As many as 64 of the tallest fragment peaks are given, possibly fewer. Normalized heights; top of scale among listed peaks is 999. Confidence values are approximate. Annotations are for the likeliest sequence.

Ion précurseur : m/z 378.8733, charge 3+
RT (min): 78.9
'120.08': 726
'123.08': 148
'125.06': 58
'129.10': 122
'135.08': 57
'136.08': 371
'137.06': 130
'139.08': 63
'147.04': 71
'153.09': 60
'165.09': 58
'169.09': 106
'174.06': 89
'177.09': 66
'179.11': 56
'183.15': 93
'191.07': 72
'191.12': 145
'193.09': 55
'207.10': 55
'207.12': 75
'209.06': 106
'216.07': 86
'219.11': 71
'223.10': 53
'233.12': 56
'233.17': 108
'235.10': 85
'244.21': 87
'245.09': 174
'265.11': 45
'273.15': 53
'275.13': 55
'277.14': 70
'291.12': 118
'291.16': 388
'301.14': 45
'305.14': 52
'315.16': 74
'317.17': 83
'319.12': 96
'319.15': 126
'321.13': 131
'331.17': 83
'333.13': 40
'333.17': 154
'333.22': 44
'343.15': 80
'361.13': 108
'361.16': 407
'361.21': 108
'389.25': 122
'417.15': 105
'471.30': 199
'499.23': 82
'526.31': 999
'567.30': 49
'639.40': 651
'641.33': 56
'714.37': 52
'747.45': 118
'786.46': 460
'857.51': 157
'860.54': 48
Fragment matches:
y3 +RTL 389.25
y4 +H 526.31
y5 +L 639.40
y6 +F 786.46
y7 +A 857.51
immonium F 120.08
immonium Y 136.08
Ranked matches:
#1 NYAFLHRTL - 99%
PTMs: none | Formula: C53H79N15O13 | Monoisotopic mass: 1133.5982 Da | Bond coverage: 5 of 8 | Observed mass: 1133.598 Da

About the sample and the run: Sample source (organism): Homo sapiens. Conditions of this sample: material: lung tumor tissue; clinical group: non-small cell lung carcinoma; extract: MHC class I immunoprecipitation (W6/32), eluted peptides. Measurement was carried out with no protease digestion. Instrument for these spectra: orbitrap.